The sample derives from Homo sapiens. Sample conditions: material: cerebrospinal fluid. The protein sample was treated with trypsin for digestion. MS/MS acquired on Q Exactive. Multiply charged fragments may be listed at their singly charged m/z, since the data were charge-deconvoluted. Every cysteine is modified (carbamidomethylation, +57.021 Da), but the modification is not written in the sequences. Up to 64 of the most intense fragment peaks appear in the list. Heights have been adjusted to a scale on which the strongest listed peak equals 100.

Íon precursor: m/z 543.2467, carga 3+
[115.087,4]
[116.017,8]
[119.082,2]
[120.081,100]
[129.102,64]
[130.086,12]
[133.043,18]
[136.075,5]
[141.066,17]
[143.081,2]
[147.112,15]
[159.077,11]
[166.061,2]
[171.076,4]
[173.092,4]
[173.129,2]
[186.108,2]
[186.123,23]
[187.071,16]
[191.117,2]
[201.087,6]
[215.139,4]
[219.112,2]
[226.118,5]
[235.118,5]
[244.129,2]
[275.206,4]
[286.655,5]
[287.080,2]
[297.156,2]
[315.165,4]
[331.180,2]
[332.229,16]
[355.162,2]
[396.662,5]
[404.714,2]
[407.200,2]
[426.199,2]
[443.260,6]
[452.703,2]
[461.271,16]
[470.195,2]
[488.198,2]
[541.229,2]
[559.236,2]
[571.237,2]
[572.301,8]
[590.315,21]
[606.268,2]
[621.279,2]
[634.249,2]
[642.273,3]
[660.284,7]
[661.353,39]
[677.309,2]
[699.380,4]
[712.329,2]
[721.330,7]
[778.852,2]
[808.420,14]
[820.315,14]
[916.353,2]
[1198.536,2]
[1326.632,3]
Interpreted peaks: 147.112: y1 +K; 275.206: y2 +K; 332.229: y3 +G; 461.271: y4 +E; 590.315: y5 +E; 661.353: y6 +A; 331.180: y6^2; 808.420: y7 +F; 404.714: y7^2; 1198.536: y10 +ETC; 1326.632: y11 +K; 721.330: y12^2 +D; 778.852: y13^2 +D; 187.071: b2 +AD; 559.236: b5 +DKE; 660.284: b6 +T; 820.315: b7 +C; 129.102: y1-H2O; 130.086: y1-NH3; 443.260: y4-H2O; 572.301: y5-H2O; 286.655: y5-H2O^2; 712.329: y12-H2O^2; 541.229: b5-H2O; 642.273: b6-H2O; 159.077: a2; 173.092: internal-AE-CO; 186.123: internal-GK; 191.117: internal-FA-CO; 201.087: internal-AE; 219.112: internal-FA; 244.129: internal-DK; 297.156: internal-EGK-H2O; 315.165: internal-EGK; 488.198: internal-DDKE; 120.081: immonium F; 133.043: immonium C(cam)
Rank 1: ADDKETCFAEEGKK (firm)
Formula: C67H106N18O27S; Intensity explained: 83%; Backbone bonds with an ion: 13 of 13; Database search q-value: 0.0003; Protein's organism: Homo sapiens; Order not shown by the fragments: none